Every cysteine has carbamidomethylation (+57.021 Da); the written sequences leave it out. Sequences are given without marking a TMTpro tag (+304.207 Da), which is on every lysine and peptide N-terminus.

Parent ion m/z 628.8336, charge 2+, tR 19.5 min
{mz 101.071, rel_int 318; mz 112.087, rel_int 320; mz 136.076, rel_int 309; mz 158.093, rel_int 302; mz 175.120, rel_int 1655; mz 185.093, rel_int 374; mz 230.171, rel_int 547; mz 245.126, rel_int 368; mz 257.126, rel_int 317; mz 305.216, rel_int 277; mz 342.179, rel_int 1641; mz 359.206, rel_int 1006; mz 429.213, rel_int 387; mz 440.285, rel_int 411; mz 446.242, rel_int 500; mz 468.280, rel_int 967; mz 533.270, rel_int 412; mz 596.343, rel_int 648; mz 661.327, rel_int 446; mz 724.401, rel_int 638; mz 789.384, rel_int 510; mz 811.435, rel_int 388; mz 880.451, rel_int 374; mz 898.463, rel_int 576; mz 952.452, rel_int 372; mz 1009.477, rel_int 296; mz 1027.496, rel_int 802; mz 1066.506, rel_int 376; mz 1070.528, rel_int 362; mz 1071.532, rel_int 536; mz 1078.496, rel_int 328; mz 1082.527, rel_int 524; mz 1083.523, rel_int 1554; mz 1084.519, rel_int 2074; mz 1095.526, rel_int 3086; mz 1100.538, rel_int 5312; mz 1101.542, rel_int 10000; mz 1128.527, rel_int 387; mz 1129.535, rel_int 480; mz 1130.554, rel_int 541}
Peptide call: YQQSSPSR (99%)
PTMs: only the fixed ones; Calculated mass: 1255.6482 Da; Precursor mass error: +3.6 ppm; Bonds covered: 6 of 7; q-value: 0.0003; Measured neutral mass: 1255.653 Da; Order taken from the database: P6-S7
Ions assigned:
101.07 immonium Q
112.09 immonium R-NH3
136.08 immonium Y
158.09 y1-NH3
175.12 y1
245.13 y2-NH3
305.22 cleaved tag
342.18 y3-NH3
359.21 y3
429.21 y4-NH3
440.29 a1
446.24 y4
468.28 b1
533.27 y5
596.34 b2
661.33 y6
724.40 b3
789.38 y7
811.44 b4
880.45 b5-H2O
898.46 b5
1082.53 b7

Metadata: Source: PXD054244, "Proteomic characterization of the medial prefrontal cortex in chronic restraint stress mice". The sample originates from Mus musculus. Recorded for this sample: material: medial prefrontal cortex. The digesting enzyme was trypsin. Acquisition was done on Orbitrap Fusion Lumos.